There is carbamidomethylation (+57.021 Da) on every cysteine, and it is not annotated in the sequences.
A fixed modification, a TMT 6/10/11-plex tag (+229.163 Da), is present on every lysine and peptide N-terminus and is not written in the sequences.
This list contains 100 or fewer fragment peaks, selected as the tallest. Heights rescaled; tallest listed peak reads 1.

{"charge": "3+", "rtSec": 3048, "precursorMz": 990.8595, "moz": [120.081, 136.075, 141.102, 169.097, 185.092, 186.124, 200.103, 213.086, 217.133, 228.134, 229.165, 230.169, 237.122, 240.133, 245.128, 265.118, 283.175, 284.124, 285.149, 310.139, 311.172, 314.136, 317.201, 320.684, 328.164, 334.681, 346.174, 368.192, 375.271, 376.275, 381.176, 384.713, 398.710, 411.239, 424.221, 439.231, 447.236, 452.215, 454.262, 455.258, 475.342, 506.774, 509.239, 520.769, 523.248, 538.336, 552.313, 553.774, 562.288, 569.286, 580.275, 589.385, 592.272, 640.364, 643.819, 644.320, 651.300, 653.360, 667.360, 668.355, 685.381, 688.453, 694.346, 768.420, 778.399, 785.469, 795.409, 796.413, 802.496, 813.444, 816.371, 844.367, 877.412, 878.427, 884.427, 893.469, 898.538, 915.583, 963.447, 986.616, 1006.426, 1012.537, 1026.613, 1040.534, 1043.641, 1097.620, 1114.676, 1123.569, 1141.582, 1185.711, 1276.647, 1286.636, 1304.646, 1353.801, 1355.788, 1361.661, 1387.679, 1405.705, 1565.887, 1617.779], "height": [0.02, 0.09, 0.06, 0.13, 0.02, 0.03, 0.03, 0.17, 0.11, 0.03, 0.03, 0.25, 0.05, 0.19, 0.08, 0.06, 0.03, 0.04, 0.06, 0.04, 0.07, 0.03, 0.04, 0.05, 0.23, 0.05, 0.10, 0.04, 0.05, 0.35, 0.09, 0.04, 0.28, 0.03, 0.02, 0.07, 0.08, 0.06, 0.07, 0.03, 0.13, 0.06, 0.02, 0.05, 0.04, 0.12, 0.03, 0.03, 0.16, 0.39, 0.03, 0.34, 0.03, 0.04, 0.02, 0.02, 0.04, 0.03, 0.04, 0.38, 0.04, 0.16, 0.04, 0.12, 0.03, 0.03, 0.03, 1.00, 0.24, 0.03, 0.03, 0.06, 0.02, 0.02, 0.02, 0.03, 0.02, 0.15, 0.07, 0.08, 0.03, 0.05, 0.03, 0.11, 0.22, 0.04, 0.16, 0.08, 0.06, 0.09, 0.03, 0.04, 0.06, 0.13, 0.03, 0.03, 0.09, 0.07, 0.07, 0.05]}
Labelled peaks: 376.275 is y1 +K, 475.342 is y2 +V, 589.385 is y3 +N, 688.453 is y4 +V, 802.496 is y5 +N, 915.583 is y6 +L, 986.616 is y7 +A, 1043.641 is y8 +G, 1114.676 is y9 +A, 1185.711 is y10 +A, 1353.801 is y12 +PA, 1565.887 is y14 +PD, 317.201 is b1 +S, 454.262 is b2 +H, 569.286 is b3 +D, 285.149 is b3(2+), 668.355 is b4 +V, 334.681 is b4(2+), 796.413 is b5 +Q, 398.710 is b5(2+), 893.469 is b6 +P, 447.236 is b6(2+), 1040.534 is b7 +F, 520.769 is b7(2+), 1141.582 is b8 +T, 1304.646 is b9 +Y, 1617.779 is b12 +TPD, 785.469 is y5-17, 1026.613 is y8-17, 778.399 is b5-18, 1123.569 is b8-18, 562.288 is b8-18(2+), 1286.636 is b9-18, 643.819 is b9-18(2+), 1387.679 is b10-18, 694.346 is b10-18(2+), 884.427 is b14-18(2+), 640.364 is a4, 768.420 is a5, 1012.537 is a7, 1276.647 is a9, 141.102 is PA-28 internal, 169.097 is PA internal, 185.092 is PD-28 internal, 200.103 is AAG internal, 213.086 is PD internal, 217.133 is PF-28 internal, 228.134 is VQ internal, 237.122 is TY-28 internal, 240.133 is PAA internal, 245.128 is PF internal, 265.118 is TY internal, 284.124 is DPA internal, 310.139 is PDP internal, 311.172 is PAAA internal, 314.136 is TPD internal, 328.164 is PFT-18 internal, 346.174 is PFT internal, 368.192 is PAAAG internal, 381.176 is PDPA internal, 439.231 is PAAAGA internal, 452.215 is PDPAA internal, 509.239 is PFTY internal, 523.248 is PDPAAA internal, 120.081 is immonium F, 136.075 is immonium Y, 230.169 is whole tag, 644.320 is b9-18(2+) M+1
Top candidate: SHDVQPFTYTPDPAAAGALNVNVK
How sure: near certain, 99%
Could also be: n/a
Modified residues: only the fixed ones
Chemical formula: C128[13C]8H210N32[15N]2O40
Theoretical neutral mass: 2969.5653 Da
Mass error: -2.9 ppm
Share of listed intensity explained: 86%
Bonds covered: 21 of 23
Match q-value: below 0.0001
Source protein: Nuclear factor of activated T-cells 5 (NFAT5, O94916)
Taxon: Homo sapiens

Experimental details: Organism(s): Homo sapiens. Recorded for this sample: strain: SaOS-2; material: osteosarcoma cells; tmt mix: MST4 overexpression and empty vector control, three replicates each. Protease used: trypsin. Peptides were fragmented with HCD and the spectra were recorded on Orbitrap Fusion.